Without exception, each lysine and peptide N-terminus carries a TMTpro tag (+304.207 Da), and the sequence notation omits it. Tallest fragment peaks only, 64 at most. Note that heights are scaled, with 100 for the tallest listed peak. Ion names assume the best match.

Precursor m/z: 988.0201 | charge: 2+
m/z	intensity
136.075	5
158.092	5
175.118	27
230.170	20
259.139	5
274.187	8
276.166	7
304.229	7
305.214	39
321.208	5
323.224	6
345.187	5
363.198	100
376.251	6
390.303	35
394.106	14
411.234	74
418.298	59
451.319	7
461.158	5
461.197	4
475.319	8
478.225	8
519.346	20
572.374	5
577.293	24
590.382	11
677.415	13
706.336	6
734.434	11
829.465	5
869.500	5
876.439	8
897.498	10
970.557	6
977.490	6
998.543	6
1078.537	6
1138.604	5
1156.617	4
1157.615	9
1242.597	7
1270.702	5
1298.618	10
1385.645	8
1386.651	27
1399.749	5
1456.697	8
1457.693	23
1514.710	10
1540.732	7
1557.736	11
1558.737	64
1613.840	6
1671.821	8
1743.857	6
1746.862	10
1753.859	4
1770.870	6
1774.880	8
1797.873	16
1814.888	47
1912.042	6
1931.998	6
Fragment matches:
136.075	imm(Y)
158.092	y1-NH3
175.118	y1
259.139	y2-NH3
276.166	y2
305.214	whole tag
345.187	y3-H2O
363.198	y3
390.303	a1
418.298	b1
461.197	y4-NH3
478.225	y4
519.346	b2
572.374	b3-H2O
577.293	y5
590.382	b3
677.415	b4
706.336	y6
734.434	b5
869.500	a6
876.439	y8
897.498	b6
970.557	a7
977.490	y9
998.543	b7
1078.537	y10
1138.604	b9-H2O
1156.617	b9
1298.618	y12
1385.645	y13
1456.697	y14
1557.736	y15
Proposed sequence: ITASGYTTGIEVDSTR - 99%
Modifications: only the fixed ones
Elemental formula: C78[13C]7H140N20[15N]2O31
Explained intensity: 52%
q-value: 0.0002
Protein match: E3 ubiquitin-protein ligase DTX3L (Dtx3l, Q3UIR3)
Position in protein: 373-388
Species: Mus musculus
Neutral mass: 1974.026 Da

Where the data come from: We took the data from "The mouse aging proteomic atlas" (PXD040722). The sample was obtained from Mus musculus. Sample details: strain: C57BL/6J; genotype: wild type; mixed in run: ages 6, 15, 24 and 30 months. Cleavage enzyme: trypsin. The instrument in this experiment was Orbitrap Fusion Lumos.